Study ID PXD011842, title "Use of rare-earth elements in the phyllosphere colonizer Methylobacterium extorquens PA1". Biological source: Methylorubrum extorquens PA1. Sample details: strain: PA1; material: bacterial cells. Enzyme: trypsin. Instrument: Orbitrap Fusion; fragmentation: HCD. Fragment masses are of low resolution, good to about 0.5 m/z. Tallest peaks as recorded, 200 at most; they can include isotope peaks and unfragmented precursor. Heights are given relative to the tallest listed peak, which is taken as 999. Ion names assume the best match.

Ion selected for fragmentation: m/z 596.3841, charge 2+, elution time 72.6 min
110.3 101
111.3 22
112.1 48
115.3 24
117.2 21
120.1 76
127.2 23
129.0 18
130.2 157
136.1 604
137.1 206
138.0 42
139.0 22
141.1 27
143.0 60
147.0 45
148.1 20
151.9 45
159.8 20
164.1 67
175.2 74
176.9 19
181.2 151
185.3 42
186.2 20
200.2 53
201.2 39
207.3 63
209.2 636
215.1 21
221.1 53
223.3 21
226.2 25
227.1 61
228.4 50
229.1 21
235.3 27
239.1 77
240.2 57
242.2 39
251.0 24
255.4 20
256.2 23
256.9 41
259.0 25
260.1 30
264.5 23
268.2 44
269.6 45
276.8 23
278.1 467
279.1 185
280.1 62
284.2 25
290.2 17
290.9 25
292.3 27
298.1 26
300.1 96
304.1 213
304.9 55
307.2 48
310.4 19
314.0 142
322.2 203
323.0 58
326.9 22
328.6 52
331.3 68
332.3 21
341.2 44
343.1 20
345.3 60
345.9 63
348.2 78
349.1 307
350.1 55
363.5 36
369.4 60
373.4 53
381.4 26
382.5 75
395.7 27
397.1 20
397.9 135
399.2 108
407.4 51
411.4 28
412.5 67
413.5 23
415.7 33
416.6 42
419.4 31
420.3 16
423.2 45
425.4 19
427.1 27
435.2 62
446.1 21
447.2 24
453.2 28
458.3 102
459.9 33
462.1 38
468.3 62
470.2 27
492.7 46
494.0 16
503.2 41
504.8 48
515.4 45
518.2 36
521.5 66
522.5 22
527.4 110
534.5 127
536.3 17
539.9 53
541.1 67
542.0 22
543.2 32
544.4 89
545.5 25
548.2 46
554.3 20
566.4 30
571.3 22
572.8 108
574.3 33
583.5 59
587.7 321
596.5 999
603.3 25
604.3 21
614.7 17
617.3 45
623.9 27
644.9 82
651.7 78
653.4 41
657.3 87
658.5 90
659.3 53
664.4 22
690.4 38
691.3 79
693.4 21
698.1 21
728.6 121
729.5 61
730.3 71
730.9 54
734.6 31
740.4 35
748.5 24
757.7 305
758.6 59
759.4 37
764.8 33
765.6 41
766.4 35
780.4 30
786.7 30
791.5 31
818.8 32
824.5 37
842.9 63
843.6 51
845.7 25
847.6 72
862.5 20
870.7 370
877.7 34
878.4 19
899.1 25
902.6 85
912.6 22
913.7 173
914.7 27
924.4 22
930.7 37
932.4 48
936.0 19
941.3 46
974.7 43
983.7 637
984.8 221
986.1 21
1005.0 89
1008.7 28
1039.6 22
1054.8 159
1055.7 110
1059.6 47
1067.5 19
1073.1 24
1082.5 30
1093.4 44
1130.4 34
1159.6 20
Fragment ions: y1 +R at 175.2 | y3 +GI at 345.3 | y4 +L at 458.3 | y6 +SL at 658.5 | y7 +V at 757.7 | y8 +L at 870.7 | y9 +L at 983.7 | y10 +A at 1054.8 | b2 +HA at 209.2 | b3 +L at 322.2 | b4 +L at 435.2 | b5 +V at 534.5 | b7 +SL at 734.6 | b8 +L at 847.6 | a2 at 181.2 | a4 at 407.4 | prec-H2O(2+) at 587.7 | y7 isotope at 758.6 | y9 isotope at 984.8 | y10 isotope at 1055.7
Plausible peptides: {"HALLVSLLGIR": "99%"}
PTMs: none
Molecular formula: C55H98N16O13
Monoisotopic mass: 1190.7499 Da
Mass error: +3.1 ppm
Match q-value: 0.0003
From protein: Sulfate adenylyltransferase subunit 1 (cysN, A9W4X1)
Protein positions: 148-158
Precursor neutral mass: 1190.754 Da
Stretches of unproven order: S6-L7, G9-I10